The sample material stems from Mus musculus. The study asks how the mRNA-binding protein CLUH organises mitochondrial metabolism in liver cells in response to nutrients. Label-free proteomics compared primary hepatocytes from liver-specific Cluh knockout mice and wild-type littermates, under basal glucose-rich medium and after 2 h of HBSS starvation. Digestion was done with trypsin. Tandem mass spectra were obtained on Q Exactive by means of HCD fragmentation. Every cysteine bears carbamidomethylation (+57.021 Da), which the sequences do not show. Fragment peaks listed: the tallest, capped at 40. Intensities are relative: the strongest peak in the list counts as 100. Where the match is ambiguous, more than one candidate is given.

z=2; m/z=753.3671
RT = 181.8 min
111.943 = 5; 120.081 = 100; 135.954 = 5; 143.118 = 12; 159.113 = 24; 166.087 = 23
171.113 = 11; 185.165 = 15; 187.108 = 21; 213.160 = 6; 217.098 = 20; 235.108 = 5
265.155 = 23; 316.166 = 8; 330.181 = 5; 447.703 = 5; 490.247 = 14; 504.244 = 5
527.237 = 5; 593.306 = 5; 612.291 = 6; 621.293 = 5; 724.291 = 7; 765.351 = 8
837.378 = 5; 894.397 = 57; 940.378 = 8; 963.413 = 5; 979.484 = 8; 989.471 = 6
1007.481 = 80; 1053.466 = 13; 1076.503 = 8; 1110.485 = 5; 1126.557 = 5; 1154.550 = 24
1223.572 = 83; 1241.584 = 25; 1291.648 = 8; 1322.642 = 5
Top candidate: AVIGDHGDEIFSVF
Match probability: 99%
Formula: C69H100N16O22 | Error: -0.1 ppm | Explained intensity: 85% | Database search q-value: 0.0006 | Taxon: Mus musculus | Termini: one end was not made by the enzyme | Order taken from the database: A1-V2, I3-H6, G7-D8
Interpreted peaks: F immonium at 120.08; b12-18 at 1223.57; b10 at 1007.48; b9 at 894.40; b12 at 1241.58; b11 at 1154.55; internal SV-28 at 159.11; y1 at 166.09; y2 at 265.16; internal SV at 187.11; internal FS-18 at 217.10; internal VI-28 at 185.17; a2 at 143.12; b2 at 171.11; a10 at 979.48; b8 at 765.35; b10-18 at 989.47; internal VI at 213.16; b12-18^2 at 612.29; b10^2 at 504.24; internal FS at 235.11; a11 at 1126.56; b9^2 at 447.70; b6 at 593.31; b12^2 at 621.29; b13-18 at 1322.64